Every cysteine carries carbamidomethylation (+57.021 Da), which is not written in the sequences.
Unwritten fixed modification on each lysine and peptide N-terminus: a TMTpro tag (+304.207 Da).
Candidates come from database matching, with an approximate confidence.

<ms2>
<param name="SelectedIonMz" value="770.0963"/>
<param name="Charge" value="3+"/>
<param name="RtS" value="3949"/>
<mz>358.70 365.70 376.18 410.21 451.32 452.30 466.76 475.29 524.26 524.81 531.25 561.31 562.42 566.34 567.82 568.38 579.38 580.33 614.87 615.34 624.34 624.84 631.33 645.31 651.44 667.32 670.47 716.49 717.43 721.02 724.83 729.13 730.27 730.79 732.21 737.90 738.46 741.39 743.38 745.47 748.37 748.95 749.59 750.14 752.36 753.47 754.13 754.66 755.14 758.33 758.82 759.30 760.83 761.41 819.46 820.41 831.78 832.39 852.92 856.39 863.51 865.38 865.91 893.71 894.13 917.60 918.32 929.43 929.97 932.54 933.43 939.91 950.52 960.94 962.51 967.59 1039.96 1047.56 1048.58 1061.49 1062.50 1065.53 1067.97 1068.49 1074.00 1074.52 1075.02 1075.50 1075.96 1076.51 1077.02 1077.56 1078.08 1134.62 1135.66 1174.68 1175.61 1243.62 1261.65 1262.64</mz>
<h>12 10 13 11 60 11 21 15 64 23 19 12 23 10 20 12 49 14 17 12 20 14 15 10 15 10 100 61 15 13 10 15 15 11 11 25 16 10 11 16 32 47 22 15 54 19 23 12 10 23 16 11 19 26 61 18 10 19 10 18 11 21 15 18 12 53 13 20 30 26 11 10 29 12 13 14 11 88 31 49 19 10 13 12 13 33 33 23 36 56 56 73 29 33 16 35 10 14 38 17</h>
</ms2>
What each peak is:
* 451.32 = y1 +K
* 579.38 = y2 +Q
* 716.49 = y3 +H
* 863.51 = y4 +F
* 950.52 = y5 +S
* 1047.56 = y6 +P
* 524.26 = y6^2
* 1134.62 = y7 +S
* 624.34 = y8^2 +L
* 745.47 = y10^2 +LE
* 852.92 = y13^2 +SGA
* 917.60 = y14^2 +E
* 376.18 = b1 +A
* 475.29 = b2 +V
* 748.37 = b5 +ESG
* 819.46 = b6 +A
* 932.54 = b7 +L
* 1061.49 = b8 +E
* 531.25 = b8^2
* 1174.68 = b9 +L
* 1261.65 = b10 +S
* 631.33 = b10^2
* 865.38 = b14^2
* 929.43 = b15^2 +Q
* 452.30 = y1+i
* 580.33 = y2+i
* 717.43 = y3+i
* 820.41 = b6+i
* 933.43 = b7+i
* 1048.58 = y6+i
* 1062.50 = b8+i
* 1135.66 = y7+i
* 1175.61 = b9+i
* 1262.64 = b10+i
Peptide candidates:
1. AVESGALELSPSFHQK: very high, 99%
Modifications: only the fixed ones
Chemical formula: C91[13C]14H168N22[15N]4O31
Calculated mass: 2307.2720 Da
Mass error: -2.1 ppm
Bonds covered: 14 of 15
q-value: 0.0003

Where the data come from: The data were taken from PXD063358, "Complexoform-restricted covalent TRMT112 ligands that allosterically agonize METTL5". The origin of the sample is Homo sapiens. Chemical proteomic (activity-based protein profiling) study of bicyclopyrrolidine acrylamide stereoprobes to find proteins they engage stereoselectively in human cancer cells, leading to a TRMT112 ligand that acts only in the METTL5 complex. These runs are fractions of one TMT multiplex from protein-directed ABPP in Ramos cells pretreated with non-alkyne competitors or DMSO and then with stereomatched alkyne probes. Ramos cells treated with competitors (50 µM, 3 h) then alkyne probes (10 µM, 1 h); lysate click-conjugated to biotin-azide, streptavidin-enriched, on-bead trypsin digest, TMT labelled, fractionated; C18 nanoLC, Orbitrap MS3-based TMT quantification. Recorded for this sample: strain: Ramos; material: cells; extract: streptavidin enrichment of probe-labelled proteins (protein-directed ABPP); method: TMT multiplex, MS3, Orbitrap; multiplexed conditions: DMSO or competitors FWG-1A, FWG-1B, FWG-2A, FWG-2B (50 µM, 3 h) followed by alkyne probes FWG-3A, FWG-3B, FWG-4A, FWG-4B (10 µM, 1 h); fraction: 09. Proteins were digested with trypsin. Fragmentation was carried out by CID. Expect fragment mass errors of up to 0.5 m/z.